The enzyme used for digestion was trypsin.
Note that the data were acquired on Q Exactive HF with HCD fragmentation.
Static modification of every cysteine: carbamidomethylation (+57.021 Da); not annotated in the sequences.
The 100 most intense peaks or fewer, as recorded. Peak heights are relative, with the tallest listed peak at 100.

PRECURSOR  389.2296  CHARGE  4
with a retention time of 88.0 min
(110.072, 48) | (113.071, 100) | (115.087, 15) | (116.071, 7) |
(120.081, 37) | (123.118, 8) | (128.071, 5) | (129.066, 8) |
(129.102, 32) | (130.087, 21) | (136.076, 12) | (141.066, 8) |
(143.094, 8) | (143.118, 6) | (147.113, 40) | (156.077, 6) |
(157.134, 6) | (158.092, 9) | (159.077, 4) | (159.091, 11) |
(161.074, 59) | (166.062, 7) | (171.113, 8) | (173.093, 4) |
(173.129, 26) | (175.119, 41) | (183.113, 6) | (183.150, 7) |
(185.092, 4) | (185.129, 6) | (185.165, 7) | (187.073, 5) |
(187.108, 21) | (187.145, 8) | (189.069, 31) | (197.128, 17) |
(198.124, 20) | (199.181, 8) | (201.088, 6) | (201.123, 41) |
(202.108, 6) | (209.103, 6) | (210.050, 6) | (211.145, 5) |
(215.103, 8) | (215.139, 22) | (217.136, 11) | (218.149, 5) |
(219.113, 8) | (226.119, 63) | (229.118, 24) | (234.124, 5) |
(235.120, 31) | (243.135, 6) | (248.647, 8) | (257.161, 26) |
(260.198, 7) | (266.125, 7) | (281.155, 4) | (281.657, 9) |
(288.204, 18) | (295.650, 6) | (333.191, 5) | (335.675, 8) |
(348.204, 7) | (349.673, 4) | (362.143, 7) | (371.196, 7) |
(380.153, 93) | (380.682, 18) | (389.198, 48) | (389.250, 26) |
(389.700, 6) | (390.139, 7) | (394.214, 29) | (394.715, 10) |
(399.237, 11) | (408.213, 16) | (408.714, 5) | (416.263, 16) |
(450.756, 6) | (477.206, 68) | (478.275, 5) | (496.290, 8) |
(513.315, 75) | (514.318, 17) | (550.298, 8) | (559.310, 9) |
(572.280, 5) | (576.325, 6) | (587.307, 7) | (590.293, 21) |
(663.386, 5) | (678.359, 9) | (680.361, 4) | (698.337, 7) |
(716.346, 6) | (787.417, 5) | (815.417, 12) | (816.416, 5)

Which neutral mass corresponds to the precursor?
The value is 1552.889 Da, the product of (m/z − 1.00728) and 4.

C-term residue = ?
Arginine, R.

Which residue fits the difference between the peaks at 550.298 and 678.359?
Here the gap is 128.061, a match for glutamine (Q) with its residue mass of 128.059.

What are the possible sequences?
VEIAHQHLIPQLR
Match probability: 99%
Alternative assignments: none in contention

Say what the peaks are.
175.12 y1; 288.20 y2; 416.26 y3; 513.32 y4; 257.16 y4^2; 229.12 b2; 550.30 b5; 678.36 b6; 815.42 b7; 408.21 b7^2; 158.09 y1-NH3; 399.24 y3-NH3; 496.29 y4-NH3; 248.65 y4-NH3^2; 201.12 a2; 787.42 a7; 110.07 imm. H; 408.71 b7^2 iso1; 514.32 y4 iso1; 816.42 b7 iso1

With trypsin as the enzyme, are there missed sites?
Count: 0.

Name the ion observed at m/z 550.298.
Identity of m/z 550.298: b5 - the first 5 residues (VEIAH), charge 1+.